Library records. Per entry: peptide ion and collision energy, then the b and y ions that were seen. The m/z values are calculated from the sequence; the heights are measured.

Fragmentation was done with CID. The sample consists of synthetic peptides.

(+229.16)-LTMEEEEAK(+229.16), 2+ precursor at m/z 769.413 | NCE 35
mz:343.254, h:41, id:b(1)
mz:376.276, h:39, id:y(1)
mz:417.724, h:1, id:y(5)^2
mz:444.302, h:35, id:b(2)
mz:447.313, h:71, id:y(2)
mz:547.766, h:9, id:y(7)^2
mz:575.342, h:28, id:b(3)
mz:576.355, h:58, id:y(3)
mz:704.385, h:63, id:b(4)
mz:705.398, h:73, id:y(4)
mz:833.428, h:59, id:b(5)
mz:834.441, h:72, id:y(5)
mz:962.470, h:58, id:b(6)
mz:963.483, h:65, id:y(6)
mz:1091.513, h:69, id:b(7)
mz:1094.524, h:47, id:y(7)
mz:1162.550, h:37, id:b(8)
mz:1195.571, h:100, id:y(8)

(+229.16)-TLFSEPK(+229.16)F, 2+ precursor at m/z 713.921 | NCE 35
mz:331.218, h:17, id:b(1)
mz:444.302, h:25, id:b(2)
mz:492.274, h:1, id:y(6)^2
mz:523.344, h:3, id:y(2)
mz:548.816, h:9, id:y(7)^2
mz:591.370, h:38, id:b(3)
mz:620.397, h:100, id:y(3)
mz:631.381, h:47, id:b(7)^2
mz:678.402, h:26, id:b(4)
mz:749.440, h:9, id:y(4)
mz:807.445, h:69, id:b(5)
mz:836.472, h:31, id:y(5)
mz:904.498, h:1, id:b(6)
mz:983.540, h:38, id:y(6)
mz:1096.624, h:21, id:y(7)

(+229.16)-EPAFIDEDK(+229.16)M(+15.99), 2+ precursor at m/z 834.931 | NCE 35
mz:359.213, h:63, id:b(1)
mz:441.707, h:1, id:y(5)^2
mz:456.266, h:5, id:b(2)
mz:523.311, h:43, id:y(2)
mz:527.303, h:11, id:b(3)
mz:571.784, h:3, id:y(7)^2
mz:607.302, h:1, id:y(8)^2
mz:638.338, h:12, id:y(3)
mz:655.829, h:14, id:y(9)^2
mz:674.371, h:21, id:b(4)
mz:752.408, h:79, id:b(9)^2
mz:767.381, h:37, id:y(4)
mz:787.455, h:22, id:b(5)
mz:882.408, h:17, id:y(5)
mz:902.482, h:69, id:b(6)
mz:995.492, h:12, id:y(6)
mz:1031.525, h:14, id:b(7)
mz:1142.560, h:8, id:y(7)
mz:1146.552, h:100, id:b(8)
mz:1213.597, h:2, id:y(8)
mz:1310.650, h:63, id:y(9)
mz:1503.810, h:1, id:b(9)

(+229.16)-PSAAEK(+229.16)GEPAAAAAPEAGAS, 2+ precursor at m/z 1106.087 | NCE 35
mz:414.255, h:1, id:b(2)
mz:485.292, h:2, id:b(3)
mz:531.241, h:19, id:y(6)
mz:556.329, h:2, id:b(4)
mz:602.278, h:6, id:y(7)
mz:673.315, h:1, id:y(8)
mz:685.372, h:7, id:b(5)
mz:698.895, h:9, id:b(10)^2
mz:734.414, h:16, id:b(11)^2
mz:744.352, h:1, id:y(9)
mz:769.933, h:29, id:b(12)^2
mz:805.451, h:53, id:b(13)^2
mz:815.389, h:1, id:y(10)
mz:840.970, h:100, id:b(14)^2
mz:889.496, h:2, id:b(15)^2
mz:954.017, h:28, id:b(16)^2
mz:983.479, h:10, id:y(12)
mz:989.536, h:26, id:b(17)^2
mz:1018.047, h:21, id:b(18)^2
mz:1042.630, h:9, id:b(6)
mz:1053.565, h:47, id:b(19)^2
mz:1169.543, h:1, id:y(14)
mz:1228.694, h:30, id:b(8)
mz:1396.784, h:5, id:b(10)
mz:1467.821, h:8, id:b(11)
mz:1526.801, h:2, id:y(15)
mz:1538.858, h:7, id:b(12)
mz:1609.895, h:10, id:b(13)
mz:1680.932, h:32, id:b(14)

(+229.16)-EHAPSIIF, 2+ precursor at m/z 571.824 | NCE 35
mz:279.170, h:7, id:y(2)
mz:332.684, h:2, id:b(4)^2
mz:359.213, h:2, id:b(1)
mz:376.200, h:11, id:b(5)^2
mz:432.742, h:81, id:b(6)^2
mz:489.285, h:100, id:b(7)^2
mz:496.272, h:11, id:b(2)
mz:567.309, h:1, id:b(3)
mz:576.339, h:1, id:y(5)
mz:647.376, h:2, id:y(6)
mz:751.394, h:3, id:b(5)
mz:864.478, h:20, id:b(6)
mz:977.562, h:1, id:b(7)

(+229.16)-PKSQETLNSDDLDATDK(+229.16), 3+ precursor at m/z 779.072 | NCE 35
mz:376.276, h:41, id:y(1)
mz:400.229, h:8, id:b(5)^2
mz:446.253, h:2, id:y(6)^2
mz:450.753, h:6, id:b(6)^2
mz:455.318, h:9, id:b(2)
mz:491.303, h:47, id:y(2)
mz:507.295, h:12, id:b(7)^2
mz:542.350, h:7, id:b(3)
mz:564.317, h:17, id:b(8)^2
mz:592.350, h:74, id:y(3)
mz:604.796, h:2, id:y(9)^2
mz:607.833, h:11, id:b(9)^2
mz:661.817, h:12, id:y(10)^2
mz:663.387, h:81, id:y(4)
mz:665.346, h:39, id:b(10)^2
mz:670.409, h:7, id:b(4)
mz:718.359, h:10, id:y(11)^2
mz:722.859, h:60, id:b(11)^2
mz:768.883, h:4, id:y(12)^2
mz:799.451, h:14, id:b(5)
mz:833.404, h:2, id:y(13)^2
mz:836.915, h:100, id:b(13)^2
mz:872.434, h:43, id:b(14)^2
mz:891.498, h:19, id:y(6)
mz:897.434, h:2, id:y(14)^2
mz:900.499, h:9, id:b(6)
mz:922.957, h:27, id:b(15)^2
mz:940.950, h:5, id:y(15)^2
mz:980.471, h:29, id:b(16)^2
mz:1004.997, h:7, id:y(16)^2
mz:1006.525, h:18, id:y(7)
mz:1013.583, h:15, id:b(7)
mz:1121.552, h:14, id:y(8)
mz:1127.626, h:6, id:b(8)
mz:1208.584, h:15, id:y(9)
mz:1214.658, h:2, id:b(9)
mz:1322.627, h:16, id:y(10)
mz:1329.685, h:1, id:b(10)
mz:1435.711, h:3, id:y(11)
mz:1536.759, h:1, id:y(12)

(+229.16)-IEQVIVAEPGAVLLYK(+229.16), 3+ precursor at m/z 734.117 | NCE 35
mz:343.254, h:11, id:b(1)
mz:376.276, h:47, id:y(1)
mz:472.297, h:2, id:b(2)
mz:539.339, h:100, id:y(2)
mz:545.347, h:29, id:y(8)^2
mz:600.355, h:2, id:b(3)
mz:609.868, h:2, id:y(9)^2
mz:645.387, h:3, id:y(10)^2
mz:652.423, h:34, id:y(3)
mz:694.921, h:3, id:y(11)^2
mz:699.424, h:7, id:b(4)
mz:751.463, h:1, id:y(12)^2
mz:765.507, h:24, id:y(4)
mz:800.997, h:4, id:y(13)^2
mz:812.508, h:9, id:b(5)
mz:864.576, h:9, id:y(5)
mz:911.576, h:11, id:b(6)
mz:929.548, h:3, id:y(15)^2
mz:935.613, h:4, id:y(6)
mz:982.613, h:5, id:b(7)
mz:992.634, h:2, id:y(7)
mz:1089.687, h:13, id:y(8)
mz:1111.656, h:25, id:b(8)
mz:1218.729, h:1, id:y(9)

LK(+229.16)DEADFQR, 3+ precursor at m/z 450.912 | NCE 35
mz:175.119, h:27, id:y(1)
mz:225.627, h:4, id:y(3)^2
mz:236.178, h:12, id:b(2)^2
mz:283.140, h:6, id:y(4)^2
mz:293.692, h:35, id:b(3)^2
mz:303.178, h:23, id:y(2)
mz:318.659, h:8, id:y(5)^2
mz:358.213, h:58, id:b(4)^2
mz:383.180, h:8, id:y(6)^2
mz:393.732, h:77, id:b(5)^2
mz:440.693, h:56, id:y(7)^2
mz:471.349, h:88, id:b(2)
mz:524.779, h:6, id:b(7)^2
mz:565.273, h:65, id:y(4)
mz:586.376, h:21, id:b(3)
mz:588.809, h:25, id:b(8)^2
mz:619.322, h:23, id:y(8)^2
mz:636.310, h:100, id:y(5)
mz:715.419, h:10, id:b(4)
mz:765.353, h:6, id:y(6)
mz:880.380, h:2, id:y(7)

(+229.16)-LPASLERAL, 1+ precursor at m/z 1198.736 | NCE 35
mz:343.254, h:14, id:b(1)
mz:359.240, h:20, id:y(3)
mz:440.307, h:5, id:b(2)
mz:488.283, h:6, id:y(4)
mz:511.344, h:15, id:b(3)
mz:598.376, h:23, id:b(4)
mz:601.367, h:5, id:y(5)
mz:688.399, h:8, id:y(6)
mz:711.460, h:22, id:b(5)
mz:759.436, h:2, id:y(7)
mz:840.503, h:100, id:b(6)
mz:856.489, h:25, id:y(8)
mz:996.604, h:36, id:b(7)
mz:1067.641, h:14, id:b(8)

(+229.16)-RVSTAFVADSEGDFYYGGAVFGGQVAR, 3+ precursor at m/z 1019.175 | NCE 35
mz:345.224, h:3, id:y(3)
mz:372.732, h:2, id:b(5)^2
mz:386.271, h:2, id:b(1)
mz:446.266, h:6, id:b(6)^2
mz:473.283, h:8, id:y(4)
mz:481.264, h:3, id:y(10)^2
mz:485.340, h:2, id:b(2)
mz:495.800, h:6, id:b(7)^2
mz:530.305, h:8, id:y(5)
mz:531.319, h:7, id:b(8)^2
mz:572.372, h:2, id:b(3)
mz:587.326, h:24, id:y(6)
mz:588.832, h:62, id:b(9)^2
mz:591.307, h:3, id:y(12)^2
mz:632.348, h:7, id:b(10)^2
mz:672.838, h:2, id:y(13)^2
mz:673.419, h:5, id:b(4)
mz:696.870, h:23, id:b(11)^2
mz:725.380, h:9, id:b(12)^2
mz:734.394, h:50, id:y(7)
mz:744.457, h:5, id:b(5)
mz:746.373, h:2, id:y(14)^2
mz:782.894, h:100, id:b(13)^2
mz:803.886, h:2, id:y(15)^2
mz:832.397, h:3, id:y(16)^2
mz:833.463, h:33, id:y(8)
mz:856.428, h:73, id:b(14)^2
mz:891.525, h:13, id:b(6)
mz:896.918, h:5, id:y(17)^2
mz:904.500, h:16, id:y(9)
mz:937.960, h:100, id:b(15)^2
mz:940.434, h:4, id:y(18)^2
mz:961.521, h:31, id:y(10)
mz:990.593, h:30, id:b(7)
mz:997.948, h:70, id:y(19)^2
mz:1018.543, h:1, id:y(11)
mz:1019.491, h:3, id:b(16)^2
mz:1033.466, h:3, id:y(20)^2
mz:1048.002, h:15, id:b(17)^2
mz:1061.630, h:8, id:b(8)
mz:1076.513, h:24, id:b(18)^2
mz:1083.000, h:2, id:y(21)^2
mz:1112.031, h:35, id:b(19)^2
mz:1156.535, h:2, id:y(22)^2
mz:1161.566, h:66, id:b(20)^2
mz:1176.657, h:21, id:b(9)
mz:1181.606, h:57, id:y(12)
mz:1192.053, h:5, id:y(23)^2
mz:1235.100, h:20, id:b(21)^2
mz:1242.577, h:3, id:y(24)^2
mz:1263.689, h:14, id:b(10)
mz:1286.093, h:2, id:y(25)^2
mz:1292.121, h:8, id:b(23)^2
mz:1335.627, h:2, id:y(26)^2
mz:1344.670, h:28, id:y(13)
mz:1356.151, h:10, id:b(24)^2
mz:1392.732, h:7, id:b(11)
mz:1405.685, h:11, id:b(25)^2
mz:1441.203, h:13, id:b(26)^2
mz:1449.754, h:22, id:b(12)
mz:1491.738, h:30, id:y(14)
mz:1564.781, h:8, id:b(13)
mz:1606.765, h:4, id:y(15)
mz:1663.786, h:9, id:y(16)
mz:1711.849, h:5, id:b(14)
mz:1792.829, h:2, id:y(17)
mz:1874.912, h:5, id:b(15)
mz:1879.861, h:21, id:y(18)
mz:1994.888, h:2, id:y(19)

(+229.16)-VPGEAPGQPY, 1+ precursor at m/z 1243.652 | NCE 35
mz:483.313, h:2, id:b(3)
mz:561.267, h:21, id:y(5)
mz:612.355, h:30, id:b(4)
mz:632.304, h:6, id:y(6)
mz:683.393, h:50, id:b(5)
mz:780.445, h:1, id:b(6)
mz:837.467, h:5, id:b(7)
mz:915.421, h:86, id:y(9)
mz:965.525, h:100, id:b(8)
mz:1062.578, h:2, id:b(9)

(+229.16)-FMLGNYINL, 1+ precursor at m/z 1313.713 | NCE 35
mz:377.239, h:2, id:b(1)
mz:508.279, h:10, id:b(2)
mz:621.363, h:19, id:b(3)
mz:678.385, h:10, id:b(4)
mz:693.357, h:1, id:y(6)
mz:792.428, h:39, id:b(5)
mz:806.441, h:2, id:y(7)
mz:937.481, h:5, id:y(8)
mz:955.491, h:85, id:b(6)
mz:1068.575, h:100, id:b(7)
mz:1182.618, h:65, id:b(8)